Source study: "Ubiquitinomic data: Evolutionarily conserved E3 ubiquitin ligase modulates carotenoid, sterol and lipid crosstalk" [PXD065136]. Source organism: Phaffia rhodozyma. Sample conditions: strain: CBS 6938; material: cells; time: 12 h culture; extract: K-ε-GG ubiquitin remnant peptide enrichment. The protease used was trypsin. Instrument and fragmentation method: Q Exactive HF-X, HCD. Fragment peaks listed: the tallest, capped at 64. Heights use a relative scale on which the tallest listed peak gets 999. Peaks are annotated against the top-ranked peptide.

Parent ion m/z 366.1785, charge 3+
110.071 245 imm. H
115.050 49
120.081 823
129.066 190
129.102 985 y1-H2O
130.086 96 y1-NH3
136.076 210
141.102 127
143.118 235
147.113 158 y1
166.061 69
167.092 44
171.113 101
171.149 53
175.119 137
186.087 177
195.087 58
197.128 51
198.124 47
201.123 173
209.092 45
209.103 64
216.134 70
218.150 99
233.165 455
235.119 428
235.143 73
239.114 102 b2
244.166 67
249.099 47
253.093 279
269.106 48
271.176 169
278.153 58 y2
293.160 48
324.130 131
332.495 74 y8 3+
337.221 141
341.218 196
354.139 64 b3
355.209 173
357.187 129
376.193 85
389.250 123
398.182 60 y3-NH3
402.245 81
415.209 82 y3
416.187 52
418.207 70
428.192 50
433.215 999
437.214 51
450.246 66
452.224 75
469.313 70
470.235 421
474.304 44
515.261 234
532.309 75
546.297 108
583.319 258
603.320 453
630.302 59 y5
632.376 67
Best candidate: THDLSQHMK 0.90
Modifications: none; Monoisotopic mass: 1095.5131 Da; Precursor mass error: +0.5 ppm; Cleavages seen: 7 of 8; Taxon: Phaffia rhodozyma; Order taken from the database: S5-Q6